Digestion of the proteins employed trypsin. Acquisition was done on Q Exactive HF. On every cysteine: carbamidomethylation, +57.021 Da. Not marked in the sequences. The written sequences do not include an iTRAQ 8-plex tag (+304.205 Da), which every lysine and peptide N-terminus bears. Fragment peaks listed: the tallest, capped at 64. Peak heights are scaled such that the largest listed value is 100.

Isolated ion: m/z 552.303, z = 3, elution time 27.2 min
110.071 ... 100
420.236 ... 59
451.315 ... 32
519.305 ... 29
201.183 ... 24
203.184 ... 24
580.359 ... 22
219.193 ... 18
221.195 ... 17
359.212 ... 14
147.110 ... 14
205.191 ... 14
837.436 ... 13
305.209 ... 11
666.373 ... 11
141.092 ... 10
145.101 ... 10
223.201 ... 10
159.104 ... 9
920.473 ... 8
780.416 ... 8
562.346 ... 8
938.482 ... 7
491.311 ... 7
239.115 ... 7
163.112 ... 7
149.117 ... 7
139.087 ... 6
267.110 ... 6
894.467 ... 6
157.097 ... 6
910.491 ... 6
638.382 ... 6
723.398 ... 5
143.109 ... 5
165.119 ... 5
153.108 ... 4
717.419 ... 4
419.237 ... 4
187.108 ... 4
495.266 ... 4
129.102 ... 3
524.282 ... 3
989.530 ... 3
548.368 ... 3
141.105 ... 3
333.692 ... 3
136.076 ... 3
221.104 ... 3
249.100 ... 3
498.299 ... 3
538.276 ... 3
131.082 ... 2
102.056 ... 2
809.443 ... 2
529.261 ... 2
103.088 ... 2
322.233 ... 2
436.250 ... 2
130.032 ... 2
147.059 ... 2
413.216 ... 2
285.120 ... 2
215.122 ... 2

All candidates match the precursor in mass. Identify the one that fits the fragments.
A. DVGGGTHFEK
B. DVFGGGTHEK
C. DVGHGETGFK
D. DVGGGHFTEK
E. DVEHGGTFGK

B
Matches (b and y ions) = 5 for A, 14 for B, 4 for C, 5 for D and 3 for E.

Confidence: 99%
Assignments: 110.071 -> immonium H; 420.236 -> b_1; 451.315 -> y_1; 519.305 -> b_2; 580.359 -> y_2; 359.212 -> y_3(2+); 837.436 -> b_6; 305.209 -> intact tag; 666.373 -> b_3; 920.473 -> b_7-H2O; 780.416 -> b_5; 562.346 -> y_2-H2O; 938.482 -> b_7; 491.311 -> a_2; 239.115 -> internal-TH; 910.491 -> a_7; 638.382 -> a_3; 723.398 -> b_4; 717.419 -> y_3; 495.266 -> y_7(2+); 989.530 -> y_7; 221.104 -> internal-TH-H2O; 538.276 -> b_8(2+); 102.056 -> immonium E; 809.443 -> a_6